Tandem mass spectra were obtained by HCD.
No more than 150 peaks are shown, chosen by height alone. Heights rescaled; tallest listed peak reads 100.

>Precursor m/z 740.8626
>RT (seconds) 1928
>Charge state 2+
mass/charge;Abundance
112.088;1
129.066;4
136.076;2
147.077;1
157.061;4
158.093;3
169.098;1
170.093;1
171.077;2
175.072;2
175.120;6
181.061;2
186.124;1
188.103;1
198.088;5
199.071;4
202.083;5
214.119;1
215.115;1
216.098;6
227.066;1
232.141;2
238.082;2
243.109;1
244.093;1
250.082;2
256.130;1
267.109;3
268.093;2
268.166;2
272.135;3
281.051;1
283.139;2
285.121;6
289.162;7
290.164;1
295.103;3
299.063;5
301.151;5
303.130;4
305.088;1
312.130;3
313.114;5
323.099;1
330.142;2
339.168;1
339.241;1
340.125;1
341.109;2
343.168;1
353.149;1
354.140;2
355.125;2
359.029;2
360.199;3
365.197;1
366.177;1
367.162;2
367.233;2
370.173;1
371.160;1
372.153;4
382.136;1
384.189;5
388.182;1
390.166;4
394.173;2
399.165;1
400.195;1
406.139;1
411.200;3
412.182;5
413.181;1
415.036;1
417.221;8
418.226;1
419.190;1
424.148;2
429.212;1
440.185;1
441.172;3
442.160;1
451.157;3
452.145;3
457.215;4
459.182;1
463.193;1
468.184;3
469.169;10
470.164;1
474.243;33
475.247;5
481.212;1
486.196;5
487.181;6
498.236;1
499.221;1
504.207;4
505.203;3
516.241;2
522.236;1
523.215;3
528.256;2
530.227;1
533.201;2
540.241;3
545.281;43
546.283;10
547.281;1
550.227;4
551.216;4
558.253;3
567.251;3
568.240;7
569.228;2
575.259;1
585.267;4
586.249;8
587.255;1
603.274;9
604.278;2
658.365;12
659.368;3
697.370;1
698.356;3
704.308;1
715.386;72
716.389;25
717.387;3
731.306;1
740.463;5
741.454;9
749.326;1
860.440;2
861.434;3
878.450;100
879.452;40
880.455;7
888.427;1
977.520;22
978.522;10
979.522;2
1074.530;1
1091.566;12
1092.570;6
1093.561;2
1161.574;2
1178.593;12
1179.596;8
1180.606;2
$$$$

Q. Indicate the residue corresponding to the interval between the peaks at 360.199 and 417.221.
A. They sit 57.022 apart, and that matches glycine (G) (residue mass 57.021).

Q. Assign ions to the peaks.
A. 175.120: y1; 232.141: y2; 289.162: y3; 360.199: y4; 417.221: y5; 474.243: y6; 545.281: y7; 658.365: y8; 715.386: y9; 878.450: y10; 977.520: y11; 1091.566: y12; 1178.593: y13; 175.072: b2; 303.130: b3; 390.166: b4; 504.207: b5; 603.274: b6; 158.093: y1-NH3; 215.115: y2-NH3; 272.135: y3-NH3; 400.195: y5-NH3; 457.215: y6-NH3; 528.256: y7-NH3; 698.356: y9-NH3; 1074.530: y12-NH3; 1161.574: y13-NH3; 157.061: b2-H2O; 285.121: b3-H2O; 372.153: b4-H2O; 486.196: b5-H2O; 487.181: b5-NH3; 585.267: b6-H2O; 586.249: b6-NH3; 147.077: a2; 129.066: int(AG); 186.124: int(NV-CO); 188.103: int(SQ-CO); 198.088: int(SQ-H2O); 202.083: int(SN); 214.119: int(NV); 216.098: int(SQ); 243.109: int(GGAG); 283.139: int(SNV-H2O); 301.151: int(SNV); 312.130: int(QSN-H2O); 330.142: int(QSN); 429.212: int(QSNV); 112.088: immonium R-NH3; 136.076: immonium Y; 290.164: y3+i; 418.226: y5+i; 475.247: y6+i; 546.283: y7+i; 587.255: b6-NH3+i; 604.278: b6+i; 659.368: y8+i; 716.389: y9+i; 717.387: y9+2i; 879.452: y10+i; 880.455: y10+2i; 978.522: y11+i; 979.522: y11+2i; 1092.570: y12+i; 1179.596: y13+i; 1180.606: y13+2i

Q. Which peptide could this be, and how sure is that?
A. SSQSNVYGLAGGAGGR
Match probability: 0.99
Not ruled out: none close

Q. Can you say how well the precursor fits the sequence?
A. A theoretical m/z of 740.8606 puts the error at +2.7 ppm.

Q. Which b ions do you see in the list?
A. b2, b3, b4, b5 and b6.

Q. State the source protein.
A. KICSTOR complex protein kaptin (KPTN, Q9Y664), residues 23 to 38.

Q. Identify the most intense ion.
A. The ion y10 gives the peak at m/z 878.450; it corresponds to the last 10 residues (YGLAGGAGGR), charge 1+.